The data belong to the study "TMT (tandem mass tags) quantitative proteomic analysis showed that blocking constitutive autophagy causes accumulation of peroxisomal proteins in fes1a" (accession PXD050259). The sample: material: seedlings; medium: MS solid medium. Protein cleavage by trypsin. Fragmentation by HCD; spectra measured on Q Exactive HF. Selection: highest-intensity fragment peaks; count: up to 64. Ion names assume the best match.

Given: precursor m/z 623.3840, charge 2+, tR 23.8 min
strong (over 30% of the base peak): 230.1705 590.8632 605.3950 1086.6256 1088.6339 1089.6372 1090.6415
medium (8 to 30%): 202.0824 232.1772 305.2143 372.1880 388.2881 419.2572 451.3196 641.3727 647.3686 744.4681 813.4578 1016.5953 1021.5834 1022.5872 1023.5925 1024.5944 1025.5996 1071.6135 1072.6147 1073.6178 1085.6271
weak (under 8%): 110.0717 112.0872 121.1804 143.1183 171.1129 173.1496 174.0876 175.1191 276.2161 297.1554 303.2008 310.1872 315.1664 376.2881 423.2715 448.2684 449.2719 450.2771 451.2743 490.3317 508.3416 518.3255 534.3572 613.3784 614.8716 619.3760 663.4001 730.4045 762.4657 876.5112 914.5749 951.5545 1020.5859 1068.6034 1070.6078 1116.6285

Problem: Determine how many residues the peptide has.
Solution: A total of 9 residues.

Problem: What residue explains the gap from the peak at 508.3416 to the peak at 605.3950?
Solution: They sit 97.0534 apart, and that matches proline (P) (residue mass 97.0528).

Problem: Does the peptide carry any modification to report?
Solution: Yes, a TMTpro tag on K9.

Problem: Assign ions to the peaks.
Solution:
112.0872	imm. R-NH3
174.0876	a2
202.0824	b2
297.1554	b3-H2O
305.2143	intact tag
315.1664	b3
372.1880	b4
451.3196	y1
490.3317	y2-H2O
508.3416	y2
605.3950	y3
613.3784	a6
614.8716	prec-NH3^2
641.3727	b6
744.4681	y4-NH3
914.5749	y6-NH3

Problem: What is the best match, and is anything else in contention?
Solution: NSIGIRPGK(+304.21) (prob. 0.99)

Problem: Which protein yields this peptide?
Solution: Large ribosomal subunit protein uL4y (RPL4D, P49691), residues 191 to 199; the same sequence is also encoded elsewhere (other genes: 7).

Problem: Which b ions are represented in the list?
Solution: b2, b3, b4 and b6.

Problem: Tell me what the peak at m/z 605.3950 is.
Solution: The ion y3 accounts for m/z 605.3950: the last 3 residues (PGK), charge 1+.